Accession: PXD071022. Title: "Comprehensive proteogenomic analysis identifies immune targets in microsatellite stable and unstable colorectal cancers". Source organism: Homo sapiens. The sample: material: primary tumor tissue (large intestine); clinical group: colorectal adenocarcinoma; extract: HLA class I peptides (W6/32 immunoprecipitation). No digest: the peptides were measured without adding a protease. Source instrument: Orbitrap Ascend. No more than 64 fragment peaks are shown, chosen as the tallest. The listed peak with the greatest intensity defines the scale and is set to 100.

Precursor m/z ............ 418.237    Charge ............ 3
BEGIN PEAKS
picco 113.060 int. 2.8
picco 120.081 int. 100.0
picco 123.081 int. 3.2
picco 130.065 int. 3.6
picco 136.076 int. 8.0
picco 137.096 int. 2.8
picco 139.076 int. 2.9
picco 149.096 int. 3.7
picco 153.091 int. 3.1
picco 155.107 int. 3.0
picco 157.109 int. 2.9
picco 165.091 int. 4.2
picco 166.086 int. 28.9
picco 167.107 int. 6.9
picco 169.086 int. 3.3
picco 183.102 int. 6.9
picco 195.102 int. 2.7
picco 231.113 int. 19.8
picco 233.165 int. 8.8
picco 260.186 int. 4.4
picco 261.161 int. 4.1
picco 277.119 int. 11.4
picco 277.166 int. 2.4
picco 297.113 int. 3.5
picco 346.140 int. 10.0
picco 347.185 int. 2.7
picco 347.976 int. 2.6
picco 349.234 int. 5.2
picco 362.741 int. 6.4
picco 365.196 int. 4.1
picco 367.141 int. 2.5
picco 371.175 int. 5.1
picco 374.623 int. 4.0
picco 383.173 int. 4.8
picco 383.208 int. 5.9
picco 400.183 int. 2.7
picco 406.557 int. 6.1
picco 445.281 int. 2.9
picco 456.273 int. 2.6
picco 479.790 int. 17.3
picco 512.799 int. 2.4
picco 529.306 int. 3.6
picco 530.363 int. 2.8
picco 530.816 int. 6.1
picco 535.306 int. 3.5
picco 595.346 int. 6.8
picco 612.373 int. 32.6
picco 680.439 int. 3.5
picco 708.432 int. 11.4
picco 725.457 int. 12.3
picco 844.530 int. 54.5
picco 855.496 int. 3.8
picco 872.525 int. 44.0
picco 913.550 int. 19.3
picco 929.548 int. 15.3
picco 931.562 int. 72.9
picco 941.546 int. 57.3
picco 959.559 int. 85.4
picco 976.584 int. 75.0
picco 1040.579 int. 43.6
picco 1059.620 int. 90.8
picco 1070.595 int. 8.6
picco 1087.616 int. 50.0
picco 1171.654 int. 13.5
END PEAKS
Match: RWIRLFSQF (secure, 99%)
PTMs: none
Matched intensity: 66%
Backbone bonds with an ion: 6 of 8
Species: Homo sapiens
Order taken from the database: R1-I3
Identified fragments: 120.081 -> immonium F; 1059.620 -> a8; 959.559 -> b7; 931.562 -> a7; 941.546 -> b7-H2O; 844.530 -> a6; 1087.616 -> b8; 872.525 -> b6; 612.373 -> b4; 166.086 -> y1; 725.457 -> b5; 277.119 -> y2-NH3; 708.432 -> b5-NH3; 233.165 -> internal-LF-CO; 1070.595 -> b8-NH3; 595.346 -> b4-NH3; 261.161 -> internal-LF; 855.496 -> b6-NH3; 535.306 -> b8-H2O++; 456.273 -> b3